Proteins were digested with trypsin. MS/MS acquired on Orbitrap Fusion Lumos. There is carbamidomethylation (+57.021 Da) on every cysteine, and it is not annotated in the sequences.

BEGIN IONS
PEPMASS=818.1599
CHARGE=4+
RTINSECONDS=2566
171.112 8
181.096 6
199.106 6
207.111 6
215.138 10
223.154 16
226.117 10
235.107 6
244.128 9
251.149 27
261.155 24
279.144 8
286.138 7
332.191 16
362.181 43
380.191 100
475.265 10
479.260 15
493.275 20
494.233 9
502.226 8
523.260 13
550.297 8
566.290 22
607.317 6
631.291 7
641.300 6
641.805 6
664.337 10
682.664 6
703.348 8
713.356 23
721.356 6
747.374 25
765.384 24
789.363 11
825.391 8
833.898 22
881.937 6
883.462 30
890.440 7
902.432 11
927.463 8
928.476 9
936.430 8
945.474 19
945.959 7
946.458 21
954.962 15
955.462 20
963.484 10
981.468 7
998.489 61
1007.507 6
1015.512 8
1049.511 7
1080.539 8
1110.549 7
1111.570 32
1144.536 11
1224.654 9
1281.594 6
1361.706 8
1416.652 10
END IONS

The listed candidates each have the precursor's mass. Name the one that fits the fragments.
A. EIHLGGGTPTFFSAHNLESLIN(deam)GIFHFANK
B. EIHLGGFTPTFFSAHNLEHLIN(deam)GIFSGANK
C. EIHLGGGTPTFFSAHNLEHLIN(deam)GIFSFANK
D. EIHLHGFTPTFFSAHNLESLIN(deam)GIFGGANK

Answer: C
Matched b and y ion counts: 18 for A, 6 for B, 23 for C and 4 for D.

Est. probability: 0.99
Interpreted peaks:
171.112 int LG
181.096 int TP-H2O
199.106 int TP
207.111 int FS-CO
215.138 a2
223.154 int IH-CO
235.107 int FS
244.128 y2-NH3
251.149 int IH
261.155 y2
286.138 int IN(deam)G
332.191 y3
362.181 b3-H2O
380.191 b3
475.265 b4-H2O
479.260 y4
493.275 b4
494.233 int HNLE
550.297 b5
566.290 y5
607.317 b6
664.337 b7
682.664 b19³⁺
713.356 y6
747.374 b8-H2O
765.384 b8
825.391 b16-NH3²⁺
833.898 b16²⁺
883.462 y8
890.440 b17²⁺
945.474 b10-H2O
945.959 b18-H2O²⁺
954.962 b18²⁺
955.462 b18²⁺ 13C
963.484 b10
981.468 y9-NH3
998.489 y9
1080.539 y19²⁺
1110.549 b11
1111.570 y10
1224.654 y11
1361.706 y12